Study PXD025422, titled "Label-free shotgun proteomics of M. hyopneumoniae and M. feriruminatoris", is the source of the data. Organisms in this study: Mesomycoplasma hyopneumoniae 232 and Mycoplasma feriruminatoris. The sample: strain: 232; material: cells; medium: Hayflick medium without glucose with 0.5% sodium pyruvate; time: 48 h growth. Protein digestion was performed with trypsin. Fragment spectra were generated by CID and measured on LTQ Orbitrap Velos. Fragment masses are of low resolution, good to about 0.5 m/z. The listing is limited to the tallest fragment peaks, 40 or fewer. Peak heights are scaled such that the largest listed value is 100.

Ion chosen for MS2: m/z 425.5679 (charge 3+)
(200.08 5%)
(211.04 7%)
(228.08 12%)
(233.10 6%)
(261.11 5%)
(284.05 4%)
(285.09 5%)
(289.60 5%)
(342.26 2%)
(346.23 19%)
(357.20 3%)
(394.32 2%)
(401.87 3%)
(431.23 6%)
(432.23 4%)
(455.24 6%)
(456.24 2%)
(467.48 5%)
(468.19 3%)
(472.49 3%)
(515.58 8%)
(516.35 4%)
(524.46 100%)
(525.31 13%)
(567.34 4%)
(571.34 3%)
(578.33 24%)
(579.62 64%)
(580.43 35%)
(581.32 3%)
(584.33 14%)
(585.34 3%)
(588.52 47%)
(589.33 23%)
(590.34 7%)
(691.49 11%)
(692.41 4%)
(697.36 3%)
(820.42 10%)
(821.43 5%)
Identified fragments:
431.23 y3 +FHK
578.33 y4 +F
289.60 y4^2
691.49 y5 +I
346.23 y5^2
820.42 y6 +E
467.48 y7^2 +I
524.46 y8^2 +N
588.52 y9^2 +Q
228.08 b2 +VQ
342.26 b3 +N
455.24 b4 +I
584.33 b5 +E
697.36 b6 +I
200.08 a2
456.24 b4 M+1
585.34 b5 M+1
692.41 y5 M+1
821.43 y6 M+1
Ranking:
  VQNIEIFFHK, 0.99
Modified residues: none
Chemical formula: C61H91N15O15
Theoretical neutral mass: 1273.6819 Da
Precursor mass error: -0.0 ppm
Matched intensity: 58%
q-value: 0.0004
Protein match: Phospholipid/glycerol acyltransferase domain-containing protein (mhp652, Q5ZZQ5)
Protein's organism: Mesomycoplasma hyopneumoniae
Neutral mass: 1273.682 Da
Stretches of unproven order: F8-K10